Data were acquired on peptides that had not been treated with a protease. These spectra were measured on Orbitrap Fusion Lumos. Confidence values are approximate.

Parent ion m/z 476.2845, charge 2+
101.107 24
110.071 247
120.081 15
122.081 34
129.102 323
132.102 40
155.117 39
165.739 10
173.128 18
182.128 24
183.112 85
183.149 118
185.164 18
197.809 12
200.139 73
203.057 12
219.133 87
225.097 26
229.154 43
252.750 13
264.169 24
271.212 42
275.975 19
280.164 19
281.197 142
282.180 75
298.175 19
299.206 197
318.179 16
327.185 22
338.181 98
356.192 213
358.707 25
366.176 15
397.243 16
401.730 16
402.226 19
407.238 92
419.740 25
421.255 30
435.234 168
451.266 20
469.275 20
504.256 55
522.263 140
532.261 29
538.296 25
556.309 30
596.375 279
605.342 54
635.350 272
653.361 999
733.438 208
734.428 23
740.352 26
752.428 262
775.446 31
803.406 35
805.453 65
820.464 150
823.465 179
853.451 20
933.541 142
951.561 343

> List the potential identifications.
KAVPSLHSL
Confidence: confident, 99%

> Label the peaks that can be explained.
101.107 -> a1; 110.071 -> immonium H; 132.102 -> y1; 182.128 -> b2-18; 183.112 -> b2-17; 200.139 -> b2; 219.133 -> y2; 225.097 -> int HS; 271.212 -> a3; 280.164 -> int PSL-18; 281.197 -> b3-18; 282.180 -> b3-17; 298.175 -> int PSL; 299.206 -> b3; 318.179 -> y6-18^2; 327.185 -> y6^2; 338.181 -> y3-18; 356.192 -> y3; 358.707 -> b7-17^2; 397.243 -> int VPSL; 401.730 -> b8-18^2; 402.226 -> b8-17^2; 435.234 -> int PSLH; 451.266 -> y4-18; 469.275 -> y4; 522.263 -> int PSLHS; 538.296 -> y5-18; 556.309 -> y5; 596.375 -> b6; 635.350 -> y6-18; 653.361 -> y6; 733.438 -> b7; 752.428 -> y7; 805.453 -> y8-18; 820.464 -> b8; 823.465 -> y8; 951.561 -> precursor

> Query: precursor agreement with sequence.
The calculated m/z is 476.2847, so the error is -0.5 ppm.

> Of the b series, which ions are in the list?
b2, b3, b6, b7 and b8.

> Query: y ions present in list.
y1, y2, y3, y4, y5, y6, y7 and y8.